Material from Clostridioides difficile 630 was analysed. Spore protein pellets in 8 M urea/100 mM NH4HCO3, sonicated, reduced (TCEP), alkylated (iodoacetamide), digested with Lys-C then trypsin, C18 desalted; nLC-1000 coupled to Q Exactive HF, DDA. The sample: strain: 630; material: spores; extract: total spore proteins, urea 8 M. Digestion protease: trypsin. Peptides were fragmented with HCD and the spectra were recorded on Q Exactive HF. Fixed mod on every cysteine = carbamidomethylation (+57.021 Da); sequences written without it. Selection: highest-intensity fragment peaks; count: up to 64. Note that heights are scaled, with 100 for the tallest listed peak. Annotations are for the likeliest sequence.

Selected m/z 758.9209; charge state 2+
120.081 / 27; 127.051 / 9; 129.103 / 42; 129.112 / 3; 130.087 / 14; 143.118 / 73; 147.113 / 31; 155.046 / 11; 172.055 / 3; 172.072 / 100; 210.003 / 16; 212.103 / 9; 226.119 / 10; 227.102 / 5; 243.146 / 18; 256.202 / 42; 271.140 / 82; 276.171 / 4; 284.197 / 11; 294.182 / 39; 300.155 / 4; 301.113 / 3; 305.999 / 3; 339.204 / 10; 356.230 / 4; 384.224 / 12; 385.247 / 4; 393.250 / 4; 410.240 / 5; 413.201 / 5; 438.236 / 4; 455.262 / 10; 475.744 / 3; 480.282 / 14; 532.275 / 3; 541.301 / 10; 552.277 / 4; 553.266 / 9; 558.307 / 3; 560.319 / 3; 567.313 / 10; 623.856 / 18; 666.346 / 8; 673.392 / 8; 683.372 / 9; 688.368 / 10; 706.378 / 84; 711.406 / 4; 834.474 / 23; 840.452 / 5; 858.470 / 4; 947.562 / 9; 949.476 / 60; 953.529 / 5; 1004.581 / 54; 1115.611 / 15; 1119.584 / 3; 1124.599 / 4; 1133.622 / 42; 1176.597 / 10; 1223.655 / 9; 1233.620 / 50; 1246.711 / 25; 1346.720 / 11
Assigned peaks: 120.081 [imm F], 129.103 [y1-H2O], 130.087 [y1-NH3], 147.113 [y1], 155.046 [b2-NH3], 172.072 [b2], 227.102 [int(PE)], 243.146 [a3], 271.140 [b3], 276.171 [y2-H2O], 294.182 [y2], 300.155 [int(LEG)], 356.230 [a4], 384.224 [b4], 393.250 [y3], 413.201 [int(PESV)], 480.282 [y4], 552.277 [b6-H2O], 553.266 [b6-NH3], 558.307 [y10-H2O++], 567.313 [y10++], 623.856 [y11++], 666.346 [b7-NH3], 673.392 [y12++], 683.372 [b7], 688.368 [y6-H2O], 706.378 [y6], 834.474 [y7], 947.562 [y8], 1004.581 [y9], 1115.611 [y10-H2O], 1124.599 [b11], 1133.622 [y10], 1223.655 [b12], 1246.711 [y11]
Proposed sequence: GNVLEGLKPESVFK
Probability correct: 0.99
Alternative assignments: none close
Modifications: none | Elemental formula: C69H113N17O21 | Calculated mass: 1515.8297 Da | Mass error: -1.6 ppm | Explained intensity: 66% | Backbone bonds with an ion: 11 of 13 | Protein: Cytosol non-specific dipeptidase (pepD, Q189Q4) | Taxon: Clostridioides difficile | Residues the ladder does not order: G1-N2, P9-E10